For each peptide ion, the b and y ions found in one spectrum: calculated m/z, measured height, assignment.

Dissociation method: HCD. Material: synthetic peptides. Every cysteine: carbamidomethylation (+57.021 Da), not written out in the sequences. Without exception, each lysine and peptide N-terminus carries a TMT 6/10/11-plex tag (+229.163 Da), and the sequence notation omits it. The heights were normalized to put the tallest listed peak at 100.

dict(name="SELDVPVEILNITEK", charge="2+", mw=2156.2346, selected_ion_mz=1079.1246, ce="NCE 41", ms2=[
    (674.3558, 100, "b4"),
    (773.4243, 26, "b5"),
    (446.2448, 19, "b2"),
    (376.2757, 15, "y1"),
    (606.3660, 13, "y3"),
    (505.3183, 8, "y2"),
    (317.2022, 7, "b1"),
    (559.3289, 7, "b3"),
    (833.4930, 7, "y5"),
    (1098.5880, 7, "b8"),
    (719.4501, 6, "y4"),
    (946.5771, 6, "y6"),
    (1384.8250, 6, "y10"),
    (969.5454, 4, "b7"),
    (870.4770, 3, "b6"),
    (1059.6611, 3, "y7"),
    (1188.7037, 2, "y8"),
    (1211.6721, 2, "b9"),
    (1324.7561, 1, "b10"),
    (1438.7991, 1, "b11"),
    (1483.8933, 1, "y11")
])

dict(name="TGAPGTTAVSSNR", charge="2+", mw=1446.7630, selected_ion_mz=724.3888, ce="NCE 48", ms2=[
    (459.2765, 100, "b3"),
    (388.2393, 86, "b2"),
    (175.1190, 62, "y1"),
    (331.2179, 41, "b1"),
    (613.3507, 20, "b5"),
    (463.2259, 15, "y4"),
    (989.5010, 15, "y10"),
    (815.4460, 14, "b7"),
    (714.3984, 12, "b6"),
    (289.1619, 11, "y2"),
    (886.4832, 11, "b8"),
    (376.1939, 10, "y3"),
    (633.3315, 8, "y6"),
    (562.2944, 7, "y5"),
    (734.3792, 6, "y7"),
    (1117.5596, 6, "y12"),
    (892.4483, 4, "y9"),
    (556.3292, 2, "b4"),
    (835.4268, 2, "y8"),
    (1060.5382, 2, "y11"),
    (985.5516, 1, "b9")
])

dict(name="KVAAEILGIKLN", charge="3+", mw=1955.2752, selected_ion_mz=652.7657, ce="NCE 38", ms2=[
    (479.3103, 100, "b5^2"),
    (535.8524, 46, "b6^2"),
    (773.5082, 29, "y5"),
    (620.9051, 25, "b8^2"),
    (592.3943, 22, "b7^2"),
    (379.2704, 19, "b3^2"),
    (414.7890, 15, "b4^2"),
    (603.4027, 13, "y3"),
    (886.5923, 13, "y6"),
    (957.6133, 13, "b5"),
    (343.7519, 9, "b2^2"),
    (294.2177, 6, "b1^2"),
    (677.4471, 6, "b9^2"),
    (1070.6974, 5, "b6"),
    (716.4868, 4, "y4"),
    (587.4281, 3, "b1"),
    (686.4965, 3, "b2"),
    (828.5707, 3, "b4"),
    (999.6764, 3, "y7"),
    (1240.8030, 3, "b8"),
    (133.0608, 2, "y1"),
    (246.1448, 2, "y2"),
    (856.0761, 2, "b10^2"),
    (1128.7190, 2, "y8"),
    (1183.7815, 2, "b7"),
    (1199.7561, 1, "y9"),
    (1270.7932, 1, "y10"),
    (1353.8870, 1, "b9")
])

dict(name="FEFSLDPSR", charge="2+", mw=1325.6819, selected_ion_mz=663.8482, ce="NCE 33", ms2=[
    (359.2037, 100, "y3"),
    (968.4927, 31, "b6"),
    (175.1190, 9, "y1"),
    (506.2812, 4, "b2"),
    (377.2386, 3, "b1"),
    (653.3496, 2, "b3"),
    (740.3817, 2, "b4"),
    (821.4152, 1, "y7"),
    (853.4657, 1, "b5"),
    (950.4578, 1, "y8")
])

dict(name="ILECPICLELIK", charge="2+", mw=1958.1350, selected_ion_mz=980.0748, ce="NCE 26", ms2=[
    (376.2757, 100, "y1"),
    (585.3809, 89, "b3"),
    (745.4116, 87, "b4"),
    (1214.7380, 83, "y8"),
    (343.2543, 71, "b1"),
    (1374.7687, 66, "y9"),
    (1616.8953, 49, "y11"),
    (456.3383, 47, "b2"),
    (1583.8738, 47, "b11"),
    (602.4438, 36, "y3"),
    (1503.8113, 34, "y10"),
    (489.3598, 30, "y2"),
    (1357.7057, 29, "b9"),
    (1004.6012, 27, "y6"),
    (1470.7898, 27, "b10"),
    (955.5484, 26, "b6"),
    (731.4865, 18, "y4"),
    (1115.5791, 13, "b7"),
    (687.8879, 12, "y9^2"),
    (844.5705, 12, "y5"),
    (1228.6631, 11, "b8"),
    (808.9513, 7, "y11^2"),
    (1117.6852, 7, "y7"),
    (842.4644, 4, "b5")
])